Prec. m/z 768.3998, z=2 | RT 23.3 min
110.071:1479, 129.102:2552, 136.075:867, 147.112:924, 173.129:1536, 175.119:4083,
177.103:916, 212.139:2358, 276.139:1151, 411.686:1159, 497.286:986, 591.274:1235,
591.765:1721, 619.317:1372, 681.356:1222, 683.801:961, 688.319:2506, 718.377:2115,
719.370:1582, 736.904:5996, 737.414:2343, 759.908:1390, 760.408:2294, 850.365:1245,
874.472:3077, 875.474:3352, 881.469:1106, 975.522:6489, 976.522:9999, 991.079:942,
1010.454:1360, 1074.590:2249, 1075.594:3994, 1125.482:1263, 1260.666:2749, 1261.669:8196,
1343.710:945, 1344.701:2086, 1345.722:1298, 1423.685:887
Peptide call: KM[Oxidation]WVTGVVTQGASR - 0.99
PTMs: oxidation on M2; Elemental formula: C66H110N20O20S; Calculated monoisotopic mass: 1534.7926 Da; Precursor mass error: -4.9 ppm; Explained intensity: 34%; Bond coverage: 7 of 13; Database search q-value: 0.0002; Precursor neutral mass: 1534.785 Da; Residues the ladder does not order: K1-M2, G6-V7, T9-S13
Fragment ions:
y10+: 975.522
y1+: 175.119
y9+ iso1: 875.474
y9+: 874.472
y12+: 1260.666
b2-CH4SO+: 212.139
y11+: 1074.590
y7+: 718.377
y6+: 619.317
b13++: 681.356
b2+: 276.139
b4-CH4SO+: 497.286
y13-CH4SO+: 1343.710

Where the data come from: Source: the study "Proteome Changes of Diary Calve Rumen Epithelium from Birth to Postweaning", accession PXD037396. The sample analysed here came from Bos taurus. Rumen epithelium ground in liquid nitrogen, lysed in urea buffer, reduced, alkylated, acetone precipitated, trypsin digested and C18 desalted. Label-free nanoLC-MS/MS on a C18 column with a Q Exactive HF, data-dependent top-40 HCD. Conditions of this sample: strain: Holstein; material: rumen epithelium. Peptides were generated by digestion with trypsin. Spectra were acquired by HCD fragmentation; the instrument was Q Exactive HF.